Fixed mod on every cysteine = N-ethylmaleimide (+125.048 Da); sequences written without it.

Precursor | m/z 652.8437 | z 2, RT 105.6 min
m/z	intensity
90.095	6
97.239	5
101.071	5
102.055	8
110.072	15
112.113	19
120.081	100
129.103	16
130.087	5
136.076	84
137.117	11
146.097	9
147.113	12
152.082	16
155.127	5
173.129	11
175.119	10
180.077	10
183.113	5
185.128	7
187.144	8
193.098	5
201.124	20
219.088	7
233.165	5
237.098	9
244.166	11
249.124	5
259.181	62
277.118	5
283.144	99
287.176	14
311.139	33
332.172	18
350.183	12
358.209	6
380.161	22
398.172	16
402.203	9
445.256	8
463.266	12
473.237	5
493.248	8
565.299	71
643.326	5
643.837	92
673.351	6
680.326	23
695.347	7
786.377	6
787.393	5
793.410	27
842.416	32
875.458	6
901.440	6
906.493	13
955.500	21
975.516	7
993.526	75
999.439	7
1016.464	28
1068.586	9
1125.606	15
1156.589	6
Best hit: [Acetyl]-HGLIFTTGFNR, likely
Precursor neutral mass: 1303.673 Da
Fragment matches:
  120.081 Imm-F
  643.837 precursor-H2O^2
  842.416 y7
  955.500 y8
  332.172 b3-H2O
  152.082 a1
  110.072 Imm-H
  1125.606 y10
  463.266 b4
  350.183 b3
  175.119 y1
  180.077 b1
  237.098 b2
  1068.586 y9
  445.256 b4-H2O
  493.248 y4
  219.088 b2-H2O
  695.347 y6

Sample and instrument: The sample was sourced from Drosophila melanogaster. For digestion, trypsin was used. Fragment spectra were generated by HCD and measured on Q Exactive Plus.